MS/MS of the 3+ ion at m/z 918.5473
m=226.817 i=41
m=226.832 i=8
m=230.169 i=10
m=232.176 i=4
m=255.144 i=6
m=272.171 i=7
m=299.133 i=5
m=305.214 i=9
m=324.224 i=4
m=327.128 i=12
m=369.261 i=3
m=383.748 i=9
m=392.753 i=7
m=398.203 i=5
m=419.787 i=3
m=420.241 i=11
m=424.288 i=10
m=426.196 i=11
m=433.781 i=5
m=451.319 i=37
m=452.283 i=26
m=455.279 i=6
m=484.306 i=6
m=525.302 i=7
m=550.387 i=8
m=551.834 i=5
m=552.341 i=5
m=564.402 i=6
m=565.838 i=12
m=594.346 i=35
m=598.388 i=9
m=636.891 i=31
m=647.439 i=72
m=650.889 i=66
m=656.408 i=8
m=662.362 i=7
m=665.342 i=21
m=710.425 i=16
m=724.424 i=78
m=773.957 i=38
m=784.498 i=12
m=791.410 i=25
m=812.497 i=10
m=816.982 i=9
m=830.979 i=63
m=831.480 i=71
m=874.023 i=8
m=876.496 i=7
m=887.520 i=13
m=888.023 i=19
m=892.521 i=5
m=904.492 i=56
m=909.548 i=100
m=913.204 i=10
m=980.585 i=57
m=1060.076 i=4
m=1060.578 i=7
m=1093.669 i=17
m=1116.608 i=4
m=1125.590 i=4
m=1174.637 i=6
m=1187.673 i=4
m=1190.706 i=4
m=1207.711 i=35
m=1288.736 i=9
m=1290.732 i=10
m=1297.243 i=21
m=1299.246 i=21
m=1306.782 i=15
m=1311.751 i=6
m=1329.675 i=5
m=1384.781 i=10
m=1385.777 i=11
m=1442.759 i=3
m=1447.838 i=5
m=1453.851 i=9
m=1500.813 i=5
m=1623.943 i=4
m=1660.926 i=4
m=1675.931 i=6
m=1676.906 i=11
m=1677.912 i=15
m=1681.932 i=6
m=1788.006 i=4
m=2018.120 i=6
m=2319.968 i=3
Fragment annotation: 272.171 [y2 +PR] | 656.408 [y6] | 812.497 [y8 +GV] | 909.548 [y9 +P] | 455.279 [y9(2+)] | 980.585 [y10 +A] | 1093.669 [y11 +I] | 1207.711 [y12 +N] | 1306.782 [y13 +V] | 1453.851 [y14 +F] | 1623.943 [y16 +GL] | 369.261 [b1(2+) +(+304.21)-K(+304.21)] | 433.781 [b2(2+) +E] | 484.306 [b3(2+) +T] | 565.838 [b4(2+) +Y] | 594.346 [b5(2+) +G] | 650.889 [b6(2+) +L] | 1447.838 [b7 +F] | 724.424 [b7(2+)] | 773.957 [b8(2+) +V] | 830.979 [b9(2+) +N] | 887.520 [b10(2+) +I] | 255.144 [y2-NH3] | 892.521 [y9-NH3] | 525.302 [PGVTGL internal] | 305.214 [tag ion] | 831.480 [b9(2+) M+1] | 888.023 [b10(2+) M+1]
Leading candidate: (+304.21)-K(+304.21)ETYGLFVNIAPGVTGLLPR (prob. 99%)
Chemical formula: C116[13C]14H211N27[15N]4O33
Monoisotopic mass: 2752.6137 Da
Precursor mass error: +2.3 ppm
Explained intensity: 51%
Bonds covered: 14 of 19
Protein: 30S ribosomal protein S1 (B9G79_12765, A0A1Z3NA98)
Protein positions: 306-325
Precursor neutral mass: 2752.620 Da
Order taken from the database: G13-V14, T15-L18, P19-R20

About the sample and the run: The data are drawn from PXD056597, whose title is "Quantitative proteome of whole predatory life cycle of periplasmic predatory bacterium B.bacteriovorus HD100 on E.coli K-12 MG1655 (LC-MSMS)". Taxonomy: Bdellovibrio bacteriovorus HD100. The sample: strain: HD100 and K-12 MG1655; material: cell pellet; genotype: wild type; medium: Ca/HEPES buffer. The protein sample was treated with trypsin for digestion. Spectrometer: Orbitrap Fusion Lumos.